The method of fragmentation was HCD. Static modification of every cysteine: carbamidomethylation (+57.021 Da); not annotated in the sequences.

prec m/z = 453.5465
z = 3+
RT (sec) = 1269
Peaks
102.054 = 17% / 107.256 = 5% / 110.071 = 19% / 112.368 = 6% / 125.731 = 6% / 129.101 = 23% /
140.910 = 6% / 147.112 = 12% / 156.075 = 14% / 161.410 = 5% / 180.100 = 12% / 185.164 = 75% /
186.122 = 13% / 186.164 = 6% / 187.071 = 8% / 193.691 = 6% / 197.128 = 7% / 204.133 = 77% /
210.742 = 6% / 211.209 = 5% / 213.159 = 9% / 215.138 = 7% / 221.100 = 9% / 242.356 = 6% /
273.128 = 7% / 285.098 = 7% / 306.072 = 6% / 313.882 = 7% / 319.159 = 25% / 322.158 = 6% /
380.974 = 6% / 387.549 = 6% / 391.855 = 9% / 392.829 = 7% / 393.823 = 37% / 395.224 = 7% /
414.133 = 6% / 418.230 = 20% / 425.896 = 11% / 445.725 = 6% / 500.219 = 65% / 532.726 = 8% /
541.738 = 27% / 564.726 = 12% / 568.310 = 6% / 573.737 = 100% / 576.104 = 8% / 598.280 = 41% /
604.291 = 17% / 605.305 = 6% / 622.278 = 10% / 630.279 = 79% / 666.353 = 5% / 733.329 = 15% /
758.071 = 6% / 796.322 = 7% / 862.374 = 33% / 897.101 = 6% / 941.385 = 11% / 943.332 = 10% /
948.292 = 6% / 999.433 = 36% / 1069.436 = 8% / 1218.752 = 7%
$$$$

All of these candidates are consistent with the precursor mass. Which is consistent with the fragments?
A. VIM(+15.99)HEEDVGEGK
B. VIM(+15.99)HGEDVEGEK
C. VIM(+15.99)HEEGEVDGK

C, that is, VIM(+15.99)HEEGEVDGK. The counts of b and y ions that match are 10 for A, 7 for B and 12 for C.

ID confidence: 99%
Ions assigned: y10 2+ 573.737, y11 2+ 630.279, y2 204.133, a2 185.164, y9 2+ 500.219, y11-CH4SO 2+ 598.280, y9 999.433, y8 862.374, y10-CH4SO 2+ 541.738, y3 319.159, y1-H2O 129.101, y4 418.230, immonium H 110.071, y6 604.291, immonium E 102.054, y7 733.329, y2-H2O 186.122, y1 147.112, b2 213.159, internal EG 187.071, internal M(+15.99)H 285.098